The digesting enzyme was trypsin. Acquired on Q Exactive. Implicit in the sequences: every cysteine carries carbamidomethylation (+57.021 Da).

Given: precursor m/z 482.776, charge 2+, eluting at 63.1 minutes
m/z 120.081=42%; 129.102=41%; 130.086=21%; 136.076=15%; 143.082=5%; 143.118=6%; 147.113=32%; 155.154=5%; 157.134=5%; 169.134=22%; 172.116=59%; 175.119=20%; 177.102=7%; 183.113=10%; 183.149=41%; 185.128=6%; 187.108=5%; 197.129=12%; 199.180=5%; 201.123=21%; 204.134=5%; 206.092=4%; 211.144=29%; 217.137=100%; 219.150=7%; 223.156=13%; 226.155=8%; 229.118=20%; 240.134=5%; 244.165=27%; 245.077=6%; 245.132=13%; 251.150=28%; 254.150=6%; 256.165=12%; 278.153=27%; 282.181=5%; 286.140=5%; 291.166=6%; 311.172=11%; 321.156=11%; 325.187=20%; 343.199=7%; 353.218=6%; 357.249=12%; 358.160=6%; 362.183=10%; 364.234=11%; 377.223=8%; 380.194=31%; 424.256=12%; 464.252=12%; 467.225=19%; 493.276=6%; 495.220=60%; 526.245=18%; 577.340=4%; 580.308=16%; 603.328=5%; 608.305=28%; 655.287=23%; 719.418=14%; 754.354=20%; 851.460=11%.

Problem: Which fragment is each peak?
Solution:
y1+: 147.113
y2+: 244.165
y3+: 357.249
y7+: 851.460
b2+: 229.118
b3+: 358.160
b5+: 608.305
y1-H2O+: 129.102
y1-NH3+: 130.086
y2-H2O+: 226.155
a2+: 201.123
a5+: 580.308

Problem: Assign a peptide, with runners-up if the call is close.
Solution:
* IDELHLPK: 99%

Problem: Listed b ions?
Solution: b2, b3 and b5.

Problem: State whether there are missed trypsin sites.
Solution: Count: 0.

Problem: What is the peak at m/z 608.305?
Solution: m/z: 608.305 | Ion: b5+ | Description: the first 5 residues (IDELH), charge 1+